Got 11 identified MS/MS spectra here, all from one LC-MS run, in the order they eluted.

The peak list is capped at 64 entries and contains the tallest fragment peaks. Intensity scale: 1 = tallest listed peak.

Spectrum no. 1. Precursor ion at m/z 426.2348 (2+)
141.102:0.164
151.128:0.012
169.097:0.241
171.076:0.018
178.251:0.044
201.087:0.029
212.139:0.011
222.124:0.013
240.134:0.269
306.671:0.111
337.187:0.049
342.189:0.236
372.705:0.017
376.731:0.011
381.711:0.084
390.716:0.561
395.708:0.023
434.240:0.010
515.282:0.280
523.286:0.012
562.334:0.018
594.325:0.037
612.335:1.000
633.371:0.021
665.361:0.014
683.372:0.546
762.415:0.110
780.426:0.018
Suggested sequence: APAPPKAEA
P(correct): 99%
Theoretical neutral mass: 850.4549 Da
Explained peaks: 515.282 -> y5, 612.335 -> y6, 306.671 -> y6++, 683.372 -> y7, 342.189 -> y7++, 780.426 -> y8, 390.716 -> y8++, 169.097 -> b2, 240.134 -> b3, 337.187 -> b4, 434.240 -> b5, 562.334 -> b6, 633.371 -> b7, 762.415 -> b8, 381.711 -> b8++, 201.087 -> y2-H2O, 594.325 -> y6-H2O, 665.361 -> y7-H2O, 222.124 -> b3-H2O, 372.705 -> b8-H2O++, 141.102 -> a2, 212.139 -> a3, 523.286 -> int. PPKAE

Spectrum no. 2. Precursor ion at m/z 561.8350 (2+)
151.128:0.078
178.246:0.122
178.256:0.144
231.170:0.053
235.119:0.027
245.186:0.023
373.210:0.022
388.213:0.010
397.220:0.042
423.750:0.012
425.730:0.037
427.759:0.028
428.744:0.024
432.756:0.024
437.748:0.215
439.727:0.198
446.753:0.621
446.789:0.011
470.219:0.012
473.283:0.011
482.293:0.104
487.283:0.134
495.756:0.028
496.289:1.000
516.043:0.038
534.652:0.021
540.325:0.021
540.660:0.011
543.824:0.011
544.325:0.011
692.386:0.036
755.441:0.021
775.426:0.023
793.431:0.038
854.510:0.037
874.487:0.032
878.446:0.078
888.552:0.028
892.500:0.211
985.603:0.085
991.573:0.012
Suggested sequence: HPRTSITVVL
P(correct): 99%
Theoretical neutral mass: 1121.6557 Da
Explained peaks: 231.170 -> y2, 888.552 -> y8, 985.603 -> y9, 235.119 -> b2, 692.386 -> b6, 793.431 -> b7, 397.220 -> b7++, 892.500 -> b8, 446.753 -> b8++, 991.573 -> b9, 496.289 -> b9++, 373.210 -> b3-H2O, 775.426 -> b7-H2O, 388.213 -> b7-H2O++, 874.487 -> b8-H2O, 437.748 -> b8-H2O++, 487.283 -> b9-H2O++

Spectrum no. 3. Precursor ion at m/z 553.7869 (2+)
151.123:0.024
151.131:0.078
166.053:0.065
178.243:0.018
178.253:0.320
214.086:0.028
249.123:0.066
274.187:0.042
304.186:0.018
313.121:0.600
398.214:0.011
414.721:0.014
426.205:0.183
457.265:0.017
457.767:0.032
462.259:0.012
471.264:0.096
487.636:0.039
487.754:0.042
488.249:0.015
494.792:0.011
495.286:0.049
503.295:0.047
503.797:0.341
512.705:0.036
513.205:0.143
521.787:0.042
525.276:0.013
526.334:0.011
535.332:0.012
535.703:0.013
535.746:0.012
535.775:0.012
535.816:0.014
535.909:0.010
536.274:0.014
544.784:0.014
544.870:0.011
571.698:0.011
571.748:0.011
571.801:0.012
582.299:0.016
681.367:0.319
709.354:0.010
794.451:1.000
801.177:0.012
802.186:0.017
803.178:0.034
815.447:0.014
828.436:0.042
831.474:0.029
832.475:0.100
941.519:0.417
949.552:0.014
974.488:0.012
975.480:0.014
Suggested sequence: GPRSPSVIFM(ox)
P(correct): 99%
Theoretical neutral mass: 1105.5590 Da
Explained peaks: 166.053 -> y1, 313.121 -> y2, 426.205 -> y3, 525.276 -> y4, 709.354 -> y6, 398.214 -> b4, 582.299 -> b6, 681.367 -> b7, 794.451 -> b8, 941.519 -> b9, 471.264 -> b9++, 249.123 -> y2-CH4SO, 462.259 -> b9-H2O++, 521.787 -> parent-CH4SO++, 544.784 -> parent-H2O++

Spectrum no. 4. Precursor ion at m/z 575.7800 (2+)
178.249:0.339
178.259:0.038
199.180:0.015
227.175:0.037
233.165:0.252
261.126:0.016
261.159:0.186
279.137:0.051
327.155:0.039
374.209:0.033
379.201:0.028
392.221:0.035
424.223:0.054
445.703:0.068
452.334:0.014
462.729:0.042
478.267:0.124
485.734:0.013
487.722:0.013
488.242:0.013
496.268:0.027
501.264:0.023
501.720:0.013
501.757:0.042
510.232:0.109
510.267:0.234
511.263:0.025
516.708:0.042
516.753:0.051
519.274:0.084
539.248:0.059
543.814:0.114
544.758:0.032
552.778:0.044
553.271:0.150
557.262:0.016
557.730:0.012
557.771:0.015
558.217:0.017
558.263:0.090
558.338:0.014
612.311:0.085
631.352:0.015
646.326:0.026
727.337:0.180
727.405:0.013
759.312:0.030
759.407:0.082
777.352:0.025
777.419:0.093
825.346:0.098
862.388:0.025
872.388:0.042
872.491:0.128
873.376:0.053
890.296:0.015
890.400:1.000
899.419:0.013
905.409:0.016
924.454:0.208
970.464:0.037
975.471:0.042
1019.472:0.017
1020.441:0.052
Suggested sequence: FLYDTHQNL
P(correct): 99%
Theoretical neutral mass: 1149.5455 Da
Explained peaks: 374.209 -> y3, 511.263 -> y4, 612.311 -> y5, 727.337 -> y6, 890.400 -> y7, 445.703 -> y7++, 261.159 -> b2, 424.223 -> b3, 539.248 -> b4, 777.352 -> b6, 905.409 -> b7, 510.232 -> b8++, 872.388 -> y7-H2O, 873.376 -> y7-NH3, 501.720 -> b8-NH3++, 233.165 -> a2

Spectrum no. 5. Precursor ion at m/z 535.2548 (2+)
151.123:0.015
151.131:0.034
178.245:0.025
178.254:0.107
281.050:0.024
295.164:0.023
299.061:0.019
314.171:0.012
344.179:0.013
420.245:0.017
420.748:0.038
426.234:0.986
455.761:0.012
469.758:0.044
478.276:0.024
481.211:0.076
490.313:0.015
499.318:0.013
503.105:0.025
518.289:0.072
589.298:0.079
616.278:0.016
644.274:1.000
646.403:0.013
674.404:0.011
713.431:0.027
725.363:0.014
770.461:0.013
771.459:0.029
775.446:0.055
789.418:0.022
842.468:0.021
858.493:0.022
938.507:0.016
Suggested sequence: AM(ox)YVYPPNV
P(correct): 90%
Theoretical neutral mass: 1068.4950 Da
Explained peaks: 426.234 -> y4, 589.298 -> y5, 481.211 -> b4, 644.274 -> b5, 616.278 -> a5

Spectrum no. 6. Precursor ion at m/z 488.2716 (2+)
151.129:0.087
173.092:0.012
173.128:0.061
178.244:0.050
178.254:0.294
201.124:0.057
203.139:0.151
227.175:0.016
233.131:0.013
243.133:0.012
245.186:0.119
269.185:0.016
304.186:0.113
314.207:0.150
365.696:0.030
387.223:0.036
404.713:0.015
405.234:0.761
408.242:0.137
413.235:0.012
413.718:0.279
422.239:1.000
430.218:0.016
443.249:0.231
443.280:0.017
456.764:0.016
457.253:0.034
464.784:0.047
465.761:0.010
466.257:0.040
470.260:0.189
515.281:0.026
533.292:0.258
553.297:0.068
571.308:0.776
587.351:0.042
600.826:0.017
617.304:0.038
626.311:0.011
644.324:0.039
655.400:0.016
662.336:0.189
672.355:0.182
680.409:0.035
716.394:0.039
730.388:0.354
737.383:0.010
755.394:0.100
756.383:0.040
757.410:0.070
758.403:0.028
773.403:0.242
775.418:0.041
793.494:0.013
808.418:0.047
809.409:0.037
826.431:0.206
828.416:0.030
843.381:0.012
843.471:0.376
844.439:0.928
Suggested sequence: SLIEQTTAL
P(correct): 99%
Theoretical neutral mass: 974.5284 Da
Explained peaks: 203.139 -> y2, 304.186 -> y3, 405.234 -> y4, 533.292 -> y5, 662.336 -> y6, 775.418 -> y7, 201.124 -> b2, 314.207 -> b3, 443.249 -> b4, 571.308 -> b5, 672.355 -> b6, 773.403 -> b7, 844.439 -> b8, 387.223 -> y4-H2O, 515.281 -> y5-H2O, 644.324 -> y6-H2O, 757.410 -> y7-H2O, 553.297 -> b5-H2O, 755.394 -> b7-H2O, 756.383 -> b7-NH3, 826.431 -> b8-H2O, 173.128 -> a2, 173.092 -> int. TA, 227.175 -> int. LI, 243.133 -> int. IE

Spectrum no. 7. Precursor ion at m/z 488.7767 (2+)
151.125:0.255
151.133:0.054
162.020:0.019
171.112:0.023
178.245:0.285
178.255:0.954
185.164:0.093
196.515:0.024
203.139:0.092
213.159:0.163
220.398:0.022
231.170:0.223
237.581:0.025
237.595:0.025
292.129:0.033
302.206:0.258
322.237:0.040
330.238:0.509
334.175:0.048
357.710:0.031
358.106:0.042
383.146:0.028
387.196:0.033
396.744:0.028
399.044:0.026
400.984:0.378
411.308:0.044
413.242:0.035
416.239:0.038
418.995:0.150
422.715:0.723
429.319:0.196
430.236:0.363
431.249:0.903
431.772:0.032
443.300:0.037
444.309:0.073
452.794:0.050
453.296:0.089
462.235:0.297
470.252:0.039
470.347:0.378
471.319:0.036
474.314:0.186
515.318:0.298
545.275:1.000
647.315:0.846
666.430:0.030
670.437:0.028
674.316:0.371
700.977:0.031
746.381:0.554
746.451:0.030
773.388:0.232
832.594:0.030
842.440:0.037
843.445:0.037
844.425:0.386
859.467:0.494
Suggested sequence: GLYQGQVLV
P(correct): 99%
Theoretical neutral mass: 975.5389 Da
Explained peaks: 231.170 -> y2, 330.238 -> y3, 515.318 -> y5, 171.112 -> b2, 334.175 -> b3, 462.235 -> b4, 647.315 -> b6, 746.381 -> b7, 859.467 -> b8, 213.159 -> y2-H2O, 842.440 -> b8-NH3, 843.445 -> b8-NH3 isotope

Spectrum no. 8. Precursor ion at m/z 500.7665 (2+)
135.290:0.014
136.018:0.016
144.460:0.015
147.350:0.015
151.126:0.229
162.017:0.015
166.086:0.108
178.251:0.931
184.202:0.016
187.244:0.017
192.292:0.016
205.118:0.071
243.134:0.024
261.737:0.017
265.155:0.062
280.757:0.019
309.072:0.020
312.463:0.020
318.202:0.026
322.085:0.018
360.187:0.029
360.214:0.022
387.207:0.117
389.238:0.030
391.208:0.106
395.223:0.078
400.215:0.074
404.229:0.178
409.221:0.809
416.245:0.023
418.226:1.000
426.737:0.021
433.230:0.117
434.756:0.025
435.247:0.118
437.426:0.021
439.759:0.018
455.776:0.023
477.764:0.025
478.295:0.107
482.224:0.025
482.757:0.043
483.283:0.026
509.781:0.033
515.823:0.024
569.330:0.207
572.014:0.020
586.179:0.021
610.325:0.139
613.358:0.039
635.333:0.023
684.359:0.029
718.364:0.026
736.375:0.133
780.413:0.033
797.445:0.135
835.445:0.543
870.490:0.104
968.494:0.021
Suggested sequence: GPHVPFTVF
P(correct): 98%
Theoretical neutral mass: 999.5178 Da
Explained peaks: 166.086 -> y1, 265.155 -> y2, 610.325 -> y5, 391.208 -> b4, 635.333 -> b6, 736.375 -> b7, 835.445 -> b8, 418.226 -> b8++, 718.364 -> b7-H2O, 409.221 -> b8-H2O++

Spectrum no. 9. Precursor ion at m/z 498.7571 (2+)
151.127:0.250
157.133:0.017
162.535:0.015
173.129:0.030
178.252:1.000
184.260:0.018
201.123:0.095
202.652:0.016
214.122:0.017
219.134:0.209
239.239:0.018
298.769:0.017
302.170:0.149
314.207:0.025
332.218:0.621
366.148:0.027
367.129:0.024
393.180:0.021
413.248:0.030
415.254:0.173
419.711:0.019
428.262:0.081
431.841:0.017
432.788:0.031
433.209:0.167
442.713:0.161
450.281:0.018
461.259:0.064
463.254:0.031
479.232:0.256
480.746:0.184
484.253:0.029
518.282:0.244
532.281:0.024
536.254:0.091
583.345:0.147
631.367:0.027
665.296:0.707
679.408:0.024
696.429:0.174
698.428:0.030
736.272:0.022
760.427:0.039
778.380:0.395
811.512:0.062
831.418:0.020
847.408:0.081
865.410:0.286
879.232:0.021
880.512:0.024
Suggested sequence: AM(ox)FLGELSL
P(correct): 99%
Theoretical neutral mass: 995.4998 Da
Explained peaks: 219.134 -> y2, 332.218 -> y3, 461.259 -> y4, 518.282 -> y5, 631.367 -> y6, 366.148 -> b3, 479.232 -> b4, 536.254 -> b5, 665.296 -> b6, 778.380 -> b7, 865.410 -> b8, 201.123 -> y2-H2O, 314.207 -> y3-H2O, 760.427 -> y7-H2O, 847.408 -> b8-H2O

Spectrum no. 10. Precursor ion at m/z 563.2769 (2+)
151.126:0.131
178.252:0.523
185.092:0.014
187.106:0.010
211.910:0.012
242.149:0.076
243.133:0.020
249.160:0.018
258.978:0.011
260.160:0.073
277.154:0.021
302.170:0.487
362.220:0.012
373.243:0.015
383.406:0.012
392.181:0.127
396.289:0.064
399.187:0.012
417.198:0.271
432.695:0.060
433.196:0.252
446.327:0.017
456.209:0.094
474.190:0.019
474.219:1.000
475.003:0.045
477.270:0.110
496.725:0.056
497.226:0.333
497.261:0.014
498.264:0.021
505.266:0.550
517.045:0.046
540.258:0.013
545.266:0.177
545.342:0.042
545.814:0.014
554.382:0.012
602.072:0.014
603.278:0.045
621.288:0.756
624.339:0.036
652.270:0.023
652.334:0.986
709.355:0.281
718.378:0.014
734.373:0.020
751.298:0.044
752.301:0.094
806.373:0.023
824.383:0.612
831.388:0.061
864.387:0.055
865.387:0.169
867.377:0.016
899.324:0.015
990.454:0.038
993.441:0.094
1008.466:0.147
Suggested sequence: YLDLFGDPSV
P(correct): 99%
Theoretical neutral mass: 1124.5390 Da
Explained peaks: 302.170 -> y3, 417.198 -> y4, 474.219 -> y5, 621.288 -> y6, 734.373 -> y7, 277.154 -> b2, 392.181 -> b3, 505.266 -> b4, 652.334 -> b5, 709.355 -> b6, 824.383 -> b7, 1008.466 -> b9, 187.106 -> y2-H2O, 399.187 -> y4-H2O, 456.209 -> y5-H2O, 603.278 -> y6-H2O, 831.388 -> y8-H2O, 806.373 -> b7-H2O, 990.454 -> b9-H2O, 249.160 -> a2, 477.270 -> a4, 624.339 -> a5, 185.092 -> int. PS

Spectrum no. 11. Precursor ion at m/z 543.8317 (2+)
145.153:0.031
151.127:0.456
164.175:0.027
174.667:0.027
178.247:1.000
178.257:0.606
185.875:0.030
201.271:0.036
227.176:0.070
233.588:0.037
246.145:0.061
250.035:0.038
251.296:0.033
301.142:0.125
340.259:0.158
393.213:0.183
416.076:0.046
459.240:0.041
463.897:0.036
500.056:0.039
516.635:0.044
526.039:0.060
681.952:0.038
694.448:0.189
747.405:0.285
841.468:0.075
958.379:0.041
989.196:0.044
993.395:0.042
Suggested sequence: LLLPTGVFQV
P(correct): 90%
Theoretical neutral mass: 1085.6485 Da
Explained peaks: 246.145 -> y2, 393.213 -> y3, 747.405 -> y7, 227.176 -> b2, 340.259 -> b3, 694.448 -> b7

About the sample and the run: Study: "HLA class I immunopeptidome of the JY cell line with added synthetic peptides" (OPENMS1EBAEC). The biological material was derived from Homo sapiens. HLA class I immunopeptidome of the JY cell line was measured with synthetic tumor-associated peptides (TUMAPs) spiked in at different amounts. The design is a dilution series of the added peptides with triplicate runs per level. Undigested sample; no protease applied. Fragmented using CID.